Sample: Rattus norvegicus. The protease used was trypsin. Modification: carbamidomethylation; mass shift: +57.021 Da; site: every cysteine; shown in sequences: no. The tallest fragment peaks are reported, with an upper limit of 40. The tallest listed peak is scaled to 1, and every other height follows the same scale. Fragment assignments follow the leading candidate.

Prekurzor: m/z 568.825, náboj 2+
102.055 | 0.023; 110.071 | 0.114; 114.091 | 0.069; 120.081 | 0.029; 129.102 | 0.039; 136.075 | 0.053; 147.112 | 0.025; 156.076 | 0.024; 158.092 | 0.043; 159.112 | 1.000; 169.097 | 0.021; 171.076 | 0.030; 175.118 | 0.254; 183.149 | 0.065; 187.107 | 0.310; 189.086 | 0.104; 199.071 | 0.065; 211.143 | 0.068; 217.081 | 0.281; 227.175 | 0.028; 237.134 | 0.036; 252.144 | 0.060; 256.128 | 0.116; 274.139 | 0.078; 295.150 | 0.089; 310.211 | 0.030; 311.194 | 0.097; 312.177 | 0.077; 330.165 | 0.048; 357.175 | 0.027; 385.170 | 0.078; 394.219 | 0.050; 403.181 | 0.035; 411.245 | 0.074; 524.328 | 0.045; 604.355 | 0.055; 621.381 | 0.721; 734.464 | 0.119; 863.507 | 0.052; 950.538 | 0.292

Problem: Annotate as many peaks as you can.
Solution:
| m/z | ion |
|---|---|
| 102.055 | imm E |
| 110.071 | imm H |
| 158.092 | y1-NH3 |
| 159.112 | a2 |
| 169.097 | b2-H2O |
| 175.118 | y1 |
| 183.149 | internal-LP-CO |
| 187.107 | b2 |
| 189.086 | internal-SE-CO |
| 199.071 | internal-SE-H2O |
| 211.143 | internal-LP |
| 217.081 | internal-SE |
| 237.134 | internal-VH |
| 256.128 | b3-H2O |
| 274.139 | b3 |
| 295.150 | y2-NH3 |
| 310.211 | internal-PIV |
| 311.194 | y5^2 |
| 312.177 | y2 |
| 330.165 | internal-SEL |
| 385.170 | b4-H2O |
| 394.219 | y3-NH3 |
| 403.181 | b4 |
| 411.245 | y3 |
| 524.328 | y4 |
| 604.355 | y5-NH3 |
| 621.381 | y5 |
| 734.464 | y6 |
| 863.507 | y7 |
| 950.538 | y8 |

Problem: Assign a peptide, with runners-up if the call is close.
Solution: SVSELPIVHR, probability 99%

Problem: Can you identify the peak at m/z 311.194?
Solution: The ion observed at m/z 311.194 is y5^2. It represents the last 5 residues (PIVHR), charge 2+.

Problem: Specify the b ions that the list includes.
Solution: b2, b3 and b4.

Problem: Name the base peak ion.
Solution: The peak at m/z 159.112 is assigned to a2, which represents the first 2 residues (SV), charge 1+, minus CO.

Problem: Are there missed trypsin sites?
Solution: Zero missed sites.